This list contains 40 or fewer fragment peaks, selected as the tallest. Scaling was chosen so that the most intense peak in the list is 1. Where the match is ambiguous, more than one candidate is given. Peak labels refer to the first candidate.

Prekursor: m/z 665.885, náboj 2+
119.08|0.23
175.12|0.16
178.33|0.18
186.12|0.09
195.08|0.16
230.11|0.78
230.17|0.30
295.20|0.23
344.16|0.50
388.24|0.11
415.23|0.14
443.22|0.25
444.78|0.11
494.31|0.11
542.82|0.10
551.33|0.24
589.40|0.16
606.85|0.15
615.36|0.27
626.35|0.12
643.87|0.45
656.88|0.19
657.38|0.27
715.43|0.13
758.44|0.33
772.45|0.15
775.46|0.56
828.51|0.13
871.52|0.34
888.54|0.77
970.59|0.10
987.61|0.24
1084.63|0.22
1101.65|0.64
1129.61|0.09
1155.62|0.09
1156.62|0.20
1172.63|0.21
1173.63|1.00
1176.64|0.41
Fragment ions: y1 +R (175.12), y3 +K[TMT6plex]G (589.40), y5 +GE (775.46), y5++ (388.24), y6 +L (888.54), y6++ (444.78), y7 +V (987.61), y7++ (494.31), y8 +N (1101.65), y8++ (551.33), y9++ +Q (615.36), b2 +TQ (230.11), b3 +N (344.16), b4 +V (443.22), y5-NH3 (758.44), y6-NH3 (871.52), y7-NH3 (970.59), y8-NH3 (1084.63), y8-NH3++ (542.82), y9-NH3++ (606.85), a4 (415.23), precursor-H2O++ (656.88), precursor-NH3++ (657.38), whole tag (230.17)
Likeliest peptide: TQNVLGEK[TMT6plex]GR - secure, 99%
Modifications: a TMT 6/10/11-plex tag on K8
Precursor neutral mass: 1329.755 Da

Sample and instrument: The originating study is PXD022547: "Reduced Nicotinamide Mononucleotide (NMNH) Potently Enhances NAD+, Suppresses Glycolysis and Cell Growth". Taxonomy: Homo sapiens. Sample conditions: material: cultured cells. Proteins were proteolysed with trypsin. How were the spectra acquired? On Orbitrap Fusion Lumos, using HCD.